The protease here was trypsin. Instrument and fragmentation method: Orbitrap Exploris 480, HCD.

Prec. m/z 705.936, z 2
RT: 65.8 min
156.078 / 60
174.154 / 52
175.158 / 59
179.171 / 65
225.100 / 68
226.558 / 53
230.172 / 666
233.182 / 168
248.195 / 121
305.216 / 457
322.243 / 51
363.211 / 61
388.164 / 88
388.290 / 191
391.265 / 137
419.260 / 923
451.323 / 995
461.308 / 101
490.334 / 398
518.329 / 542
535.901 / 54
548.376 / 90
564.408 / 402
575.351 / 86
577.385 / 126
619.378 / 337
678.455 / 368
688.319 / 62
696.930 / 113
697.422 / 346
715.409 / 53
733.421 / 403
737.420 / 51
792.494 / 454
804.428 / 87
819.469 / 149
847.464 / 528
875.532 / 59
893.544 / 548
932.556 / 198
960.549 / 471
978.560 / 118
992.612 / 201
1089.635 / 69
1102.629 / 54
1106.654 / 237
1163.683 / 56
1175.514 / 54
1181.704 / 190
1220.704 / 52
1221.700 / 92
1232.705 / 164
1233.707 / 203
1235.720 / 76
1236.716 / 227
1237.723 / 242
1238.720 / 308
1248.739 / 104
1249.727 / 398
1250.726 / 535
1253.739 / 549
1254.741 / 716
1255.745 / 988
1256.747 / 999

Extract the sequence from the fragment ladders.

Precursor m/z = 705.936, charge = 2+, neutral mass = 1409.857 Da.

y ions in order from the C-terminus, measured from water plus a proton (19.018):
y1 451.323: +432.305 = K(+304.21)
y2 564.408: +113.085 = L/I
y3 678.455: +114.047 = N
y4 792.494: +114.039 = N
y5 893.544: +101.050 = T
y6 992.612: +99.068 = V
MH+ exceeds the last y ion by 418.25, corresponding to N with the terminal +304.21

The b-ion series, read from the N-terminus, with a start of 1.007 (one proton):
b1 419.260: +418.253 = N with the terminal +304.21
b2 518.329: +99.069 = V
b3 619.378: +101.049 = T
b4 733.421: +114.043 = N
b5 847.464: +114.043 = N
b6 960.549: +113.085 = L/I
Final b -> MH+ less water: 432.31 = K(+304.21)

Sequence matched: [TMTpro]-NVTNNLK[TMTpro] (theoretical mass 1409.849 Da). The mass differences alone cannot distinguish L from I.

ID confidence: 0.99
Ions assigned: {"305.216": "whole tag", "391.265": "a1", "419.260": "b1", "451.323": "y1", "490.334": "a2", "518.329": "b2", "564.408": "y2", "619.378": "b3", "678.455": "y3", "696.930": "parent-H2O²⁺", "697.422": "parent-NH3²⁺", "715.409": "b4-H2O", "733.421": "b4", "792.494": "y4", "819.469": "a5", "847.464": "b5", "875.532": "y5-H2O", "893.544": "y5", "932.556": "a6", "960.549": "b6", "992.612": "y6"}